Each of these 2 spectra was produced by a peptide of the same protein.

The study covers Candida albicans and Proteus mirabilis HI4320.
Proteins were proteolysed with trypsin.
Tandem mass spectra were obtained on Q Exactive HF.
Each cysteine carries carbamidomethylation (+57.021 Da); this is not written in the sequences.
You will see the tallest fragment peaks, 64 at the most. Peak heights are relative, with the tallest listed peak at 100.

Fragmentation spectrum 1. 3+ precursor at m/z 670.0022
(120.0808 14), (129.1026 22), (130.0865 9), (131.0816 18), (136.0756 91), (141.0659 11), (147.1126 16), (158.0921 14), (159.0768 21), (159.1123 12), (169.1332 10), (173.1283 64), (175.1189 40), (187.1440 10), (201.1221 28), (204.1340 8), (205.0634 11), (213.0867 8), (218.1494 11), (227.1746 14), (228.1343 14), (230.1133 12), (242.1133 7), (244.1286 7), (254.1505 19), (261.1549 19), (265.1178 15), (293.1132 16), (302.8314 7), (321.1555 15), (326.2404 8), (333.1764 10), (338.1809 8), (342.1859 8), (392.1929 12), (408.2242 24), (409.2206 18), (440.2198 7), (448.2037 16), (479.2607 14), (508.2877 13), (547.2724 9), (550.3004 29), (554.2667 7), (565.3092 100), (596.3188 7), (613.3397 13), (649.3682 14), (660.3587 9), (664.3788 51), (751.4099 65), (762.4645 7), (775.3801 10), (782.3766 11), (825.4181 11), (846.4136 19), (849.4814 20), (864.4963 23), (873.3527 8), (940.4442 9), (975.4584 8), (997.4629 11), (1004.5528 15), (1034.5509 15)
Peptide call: GTLNARPDN[+0.9840]GM[+15.9949]LSVGVAYR (near certain)
Ions assigned: 175.1189 y1 | 338.1809 y2 | 409.2206 y3 | 508.2877 y4 | 565.3092 y5 | 664.3788 y6 | 751.4099 y7 | 864.4963 y8 | 159.0768 b2 | 613.3397 b6 | 825.4181 b8 | 940.4442 b9 | 997.4629 b10 | 158.0921 y1-NH3 | 321.1555 y2-NH3 | 392.1929 y3-NH3 | 1004.5528 y10-CH4SO | 141.0659 b2-H2O | 254.1505 b3-H2O | 440.2198 b5-NH3 | 596.3188 b6-NH3 | 131.0816 a2 | 173.1283 internal LS-CO | 201.1221 internal LS | 205.0634 internal GM[+15.9949] | 213.0867 internal PD | 228.1343 internal LN | 244.1286 internal SVG | 342.1859 internal NAR | 136.0756 imm(Y)

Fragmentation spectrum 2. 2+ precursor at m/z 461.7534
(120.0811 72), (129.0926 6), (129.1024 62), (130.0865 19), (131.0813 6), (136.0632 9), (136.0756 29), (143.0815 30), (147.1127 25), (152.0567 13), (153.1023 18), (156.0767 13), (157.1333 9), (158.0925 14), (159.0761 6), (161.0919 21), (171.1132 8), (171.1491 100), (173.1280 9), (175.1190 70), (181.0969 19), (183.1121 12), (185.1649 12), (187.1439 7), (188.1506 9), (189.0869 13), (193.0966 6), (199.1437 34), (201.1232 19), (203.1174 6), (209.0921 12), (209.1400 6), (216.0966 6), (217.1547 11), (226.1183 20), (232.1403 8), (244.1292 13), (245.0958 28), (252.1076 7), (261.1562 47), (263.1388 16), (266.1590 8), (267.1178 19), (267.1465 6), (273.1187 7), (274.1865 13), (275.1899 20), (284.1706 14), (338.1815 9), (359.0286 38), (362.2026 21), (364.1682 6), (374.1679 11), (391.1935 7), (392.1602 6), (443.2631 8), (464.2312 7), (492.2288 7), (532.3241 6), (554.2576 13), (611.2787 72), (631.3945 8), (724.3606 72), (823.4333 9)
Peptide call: VVIGYTDR (near certain)
Ions assigned: 175.1190 y1 | 391.1935 y3 | 554.2576 y4 | 611.2787 y5 | 724.3606 y6 | 823.4333 y7 | 199.1437 b2 | 158.0925 y1-NH3 | 273.1187 y2-NH3 | 374.1679 y3-NH3 | 171.1491 a2 | 136.0756 imm(Y)

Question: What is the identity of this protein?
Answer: Outer membrane protein A (ompA, B4EVD6, Proteus mirabilis).

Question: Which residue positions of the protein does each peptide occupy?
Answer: GTLNARPDNGMLSVGVAYR (186-204), VVIGYTDR (272-279).

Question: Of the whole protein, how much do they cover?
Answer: covered=27; length=362 residues; coverage=7%